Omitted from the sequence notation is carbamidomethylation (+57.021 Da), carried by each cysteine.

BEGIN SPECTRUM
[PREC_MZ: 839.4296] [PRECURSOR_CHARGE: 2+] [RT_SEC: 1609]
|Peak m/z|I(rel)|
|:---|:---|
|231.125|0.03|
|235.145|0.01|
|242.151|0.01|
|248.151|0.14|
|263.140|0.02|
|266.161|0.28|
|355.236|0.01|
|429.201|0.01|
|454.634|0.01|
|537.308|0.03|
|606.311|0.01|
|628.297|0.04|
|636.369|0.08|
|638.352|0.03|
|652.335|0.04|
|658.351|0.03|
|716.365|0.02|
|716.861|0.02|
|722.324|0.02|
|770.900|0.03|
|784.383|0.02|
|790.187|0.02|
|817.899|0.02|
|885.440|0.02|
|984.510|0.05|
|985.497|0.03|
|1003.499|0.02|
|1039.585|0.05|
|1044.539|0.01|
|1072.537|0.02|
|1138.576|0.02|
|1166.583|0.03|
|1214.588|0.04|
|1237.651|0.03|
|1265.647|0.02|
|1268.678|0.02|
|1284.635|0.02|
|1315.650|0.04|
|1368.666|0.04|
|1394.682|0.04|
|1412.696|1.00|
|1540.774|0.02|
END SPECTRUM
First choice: no reliable match
Observed mass: 1676.845 Da

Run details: organism=Galleria mellonella. Conditions of this sample: material: saliva; time: larva; medium: beeswax. Cleavage enzyme: trypsin. Data acquired on Q Exactive HF.